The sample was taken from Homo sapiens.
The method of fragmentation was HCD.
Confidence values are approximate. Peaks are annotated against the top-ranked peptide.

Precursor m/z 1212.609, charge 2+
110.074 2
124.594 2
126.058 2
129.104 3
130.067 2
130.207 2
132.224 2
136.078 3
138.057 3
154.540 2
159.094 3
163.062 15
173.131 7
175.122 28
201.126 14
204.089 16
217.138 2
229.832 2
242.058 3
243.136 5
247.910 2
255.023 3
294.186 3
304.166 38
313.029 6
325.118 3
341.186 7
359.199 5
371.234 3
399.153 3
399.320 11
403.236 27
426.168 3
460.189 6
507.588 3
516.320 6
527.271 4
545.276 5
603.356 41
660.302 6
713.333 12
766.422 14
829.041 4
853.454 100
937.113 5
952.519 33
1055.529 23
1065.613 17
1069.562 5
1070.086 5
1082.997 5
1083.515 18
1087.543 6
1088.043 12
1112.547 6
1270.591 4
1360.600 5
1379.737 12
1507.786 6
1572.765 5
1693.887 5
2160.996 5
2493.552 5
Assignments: y7 853.454, y5 603.356, y2 304.166, y8 952.519, y1 175.122, y3 403.236, y9 1065.613, y6 766.422, b2 201.126, y12 1379.737, b7-H2O 713.333, b4-H2O 341.186, a2 173.131, int(SAWD) 460.189, y4 516.320, b6 660.302, y20²⁺ 1112.547, y15 1693.887, b4 359.199, b5 545.276, b5-H2O 527.271, b12-H2O 1270.591, W immonium 159.094, int(ALVS) 371.234, Y immonium 136.078
Best match: TVSAWDADAQKN(deam)ALVSYSLVER (prob. 0.65); alternatively TVSAWDADAQ(deam)KNALVSYSLVER (prob. 0.30)
Positional isomers that this scan does not fully resolve.
Protein match: Protocadherin alpha-12 (PCDHA12, Q9UN75); Protein positions: 476-497; Species: Homo sapiens